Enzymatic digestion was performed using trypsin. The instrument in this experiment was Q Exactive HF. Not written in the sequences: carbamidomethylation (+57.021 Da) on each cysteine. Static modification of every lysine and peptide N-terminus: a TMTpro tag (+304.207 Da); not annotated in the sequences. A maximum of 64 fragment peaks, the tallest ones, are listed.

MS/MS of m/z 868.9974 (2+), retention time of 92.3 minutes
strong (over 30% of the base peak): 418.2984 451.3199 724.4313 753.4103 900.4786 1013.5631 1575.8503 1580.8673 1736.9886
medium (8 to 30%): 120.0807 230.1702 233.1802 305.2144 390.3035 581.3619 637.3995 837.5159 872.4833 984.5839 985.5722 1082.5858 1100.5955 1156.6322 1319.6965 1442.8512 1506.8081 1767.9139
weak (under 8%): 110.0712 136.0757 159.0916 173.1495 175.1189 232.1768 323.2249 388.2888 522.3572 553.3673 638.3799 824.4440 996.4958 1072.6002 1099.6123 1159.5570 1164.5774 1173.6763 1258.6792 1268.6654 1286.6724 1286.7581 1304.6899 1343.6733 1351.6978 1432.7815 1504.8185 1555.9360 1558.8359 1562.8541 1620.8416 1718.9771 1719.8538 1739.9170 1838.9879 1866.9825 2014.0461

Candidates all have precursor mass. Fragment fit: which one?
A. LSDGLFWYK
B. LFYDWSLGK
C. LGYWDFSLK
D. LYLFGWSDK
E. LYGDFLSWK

Answer: E

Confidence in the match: very high
Explained peaks: 451.32 = y1, 637.40 = y2, 724.43 = y3, 837.52 = y4, 984.58 = y5, 1099.61 = y6, 1156.63 = y7, 1319.70 = y8, 418.30 = b1, 581.36 = b2, 638.38 = b3, 753.41 = b4, 900.48 = b5, 1013.56 = b6, 1100.60 = b7, 1286.67 = b8, 1082.59 = b7-H2O, 1268.67 = b8-H2O, 390.30 = a1, 553.37 = a2, 872.48 = a5, 985.57 = a6, 1072.60 = a7, 1258.68 = a8, 1736.99 = precursor, 120.08 = Imm-F, 136.08 = Imm-Y, 159.09 = Imm-W, 305.21 = tag ion